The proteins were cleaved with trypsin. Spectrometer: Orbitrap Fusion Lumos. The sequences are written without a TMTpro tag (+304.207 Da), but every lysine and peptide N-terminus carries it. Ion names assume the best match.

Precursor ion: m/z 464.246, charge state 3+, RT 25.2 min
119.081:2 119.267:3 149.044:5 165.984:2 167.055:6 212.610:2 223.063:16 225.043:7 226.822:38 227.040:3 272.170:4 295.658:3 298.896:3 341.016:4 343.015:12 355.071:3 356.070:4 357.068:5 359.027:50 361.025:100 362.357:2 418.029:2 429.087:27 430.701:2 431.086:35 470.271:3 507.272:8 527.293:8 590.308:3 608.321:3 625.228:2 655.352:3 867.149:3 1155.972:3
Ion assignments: {"272.170": "y2 +PR", "470.271": "y4 +PT", "527.293": "y5 +G", "655.352": "y6 +Q", "507.272": "b2 +SD", "608.321": "b3 +T", "590.308": "b3-H2O"}
Matches:
1. SDTQQGPTPR - fairly high, 90%
Modified residues: only the fixed ones
Formula: C51[13C]7H96N16[15N]2O21
Calculated mass: 1389.7173 Da
Share of listed intensity explained: 9%
Bonds covered: 6 of 9
Precursor neutral mass: 1389.716 Da
Residues whose order the peaks leave open: S1-D2, P7-T8, P9-R10